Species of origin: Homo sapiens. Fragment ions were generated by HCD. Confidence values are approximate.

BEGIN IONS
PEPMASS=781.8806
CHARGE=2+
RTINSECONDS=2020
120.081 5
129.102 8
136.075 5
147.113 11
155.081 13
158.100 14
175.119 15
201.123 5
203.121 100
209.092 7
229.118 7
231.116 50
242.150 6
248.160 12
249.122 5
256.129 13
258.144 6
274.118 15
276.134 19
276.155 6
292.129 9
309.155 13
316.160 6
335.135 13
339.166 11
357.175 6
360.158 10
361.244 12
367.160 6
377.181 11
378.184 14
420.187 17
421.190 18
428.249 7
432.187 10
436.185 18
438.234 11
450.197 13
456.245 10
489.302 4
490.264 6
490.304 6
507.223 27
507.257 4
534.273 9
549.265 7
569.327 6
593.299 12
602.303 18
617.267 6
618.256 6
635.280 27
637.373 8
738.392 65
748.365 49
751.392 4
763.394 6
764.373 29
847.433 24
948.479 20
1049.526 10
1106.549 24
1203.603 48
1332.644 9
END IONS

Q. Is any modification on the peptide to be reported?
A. Yes - carbamidomethylation on C12.

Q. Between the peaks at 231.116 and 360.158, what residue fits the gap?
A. The observed gap, 129.042, agrees with the residue mass of glutamate (E), 129.043.

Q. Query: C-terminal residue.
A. K, lysine.

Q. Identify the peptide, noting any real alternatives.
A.
  MVEPGTTVLQAC[Carbamidomethyl]EK [99%]

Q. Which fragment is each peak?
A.
203.121,a2
231.116,b2
748.365,y6
1203.603,y11
635.280,y5
507.223,y4
1106.549,y10
847.433,y7
948.479,y8
436.185,y3
602.303,y11++
155.081,internal PG
256.129,internal PGT
593.299,y11-H2O++
147.113,y1
456.245,internal PGTTV
360.158,b3
1049.526,y9
1332.644,y12
129.102,y1-H2O
229.118,internal VE
258.144,y2-H2O
618.256,y5-NH3
357.175,internal PGTT
242.150,internal LQ
617.267,y5-H2O
569.327,internal PGTTVL
276.155,y2
201.123,internal TV

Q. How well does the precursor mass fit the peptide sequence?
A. The theoretical value, m/z 781.8813, yields a relative error of -0.9 ppm.

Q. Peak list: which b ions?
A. b2 and b3.

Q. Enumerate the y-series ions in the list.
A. y1, y2, y3, y4, y5, y6, y7, y8, y9, y10, y11 and y12.